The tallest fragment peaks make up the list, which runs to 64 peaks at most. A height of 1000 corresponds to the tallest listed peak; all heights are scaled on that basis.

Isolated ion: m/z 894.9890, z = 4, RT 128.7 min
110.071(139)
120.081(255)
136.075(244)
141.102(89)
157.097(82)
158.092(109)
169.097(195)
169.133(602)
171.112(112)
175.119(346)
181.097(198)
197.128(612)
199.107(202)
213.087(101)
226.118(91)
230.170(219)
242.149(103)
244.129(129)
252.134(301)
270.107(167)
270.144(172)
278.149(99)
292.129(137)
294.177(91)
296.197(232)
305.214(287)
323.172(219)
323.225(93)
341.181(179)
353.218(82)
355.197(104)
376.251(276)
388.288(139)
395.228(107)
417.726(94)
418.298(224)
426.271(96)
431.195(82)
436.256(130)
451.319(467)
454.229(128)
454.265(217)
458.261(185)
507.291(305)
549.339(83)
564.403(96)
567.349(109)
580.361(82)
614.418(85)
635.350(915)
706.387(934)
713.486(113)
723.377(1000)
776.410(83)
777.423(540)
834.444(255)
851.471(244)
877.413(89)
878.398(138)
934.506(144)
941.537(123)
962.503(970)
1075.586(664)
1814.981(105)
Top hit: [TMTpro]-AMQAAGQIPATALLPTMTPDGLAVTPTPVPVVGS, probability 0.90
Modified residues: a TMTpro tag on the N-terminus
Formula: C153[13C]7H267N37[15N]2O48S2
Calculated mass: 3575.9268 Da
Explained intensity: 50%
Bond coverage: 9 of 33
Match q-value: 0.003
Protein: Splicing factor U2AF 65 kDa subunit (U2af2, P26369)
Taxon: Mus musculus
Precursor neutral mass: 3575.927 Da
Peak annotations: 962.50 b7, 706.39 b4, 635.35 b3, 1075.59 b8, 777.42 b5, 507.29 b2, 252.13 internal PAT-H2O, 305.21 intact tag, 376.25 b1, 834.44 b6, 296.20 internal VPV, 454.27 internal PATAL, 458.26 y5, 341.18 internal PATA, 270.14 internal PAT, 270.11 internal PDG, 934.51 a7, 244.13 y3-H2O, 454.23 internal PDGLA, 567.35 internal PATALL, 395.23 internal PTPV, 242.15 internal GLA, 549.34 internal PVPVVG, 353.22 internal PVVG, 431.20 internal PTMT

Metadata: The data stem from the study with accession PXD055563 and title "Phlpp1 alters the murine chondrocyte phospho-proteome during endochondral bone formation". In terms of species, the sample is from Mus musculus. Conditions of this sample: material: chondrocytes; extract: total protein (unenriched); fraction: 01. Peptides were generated by digestion with trypsin. Data acquired on Orbitrap Fusion Lumos.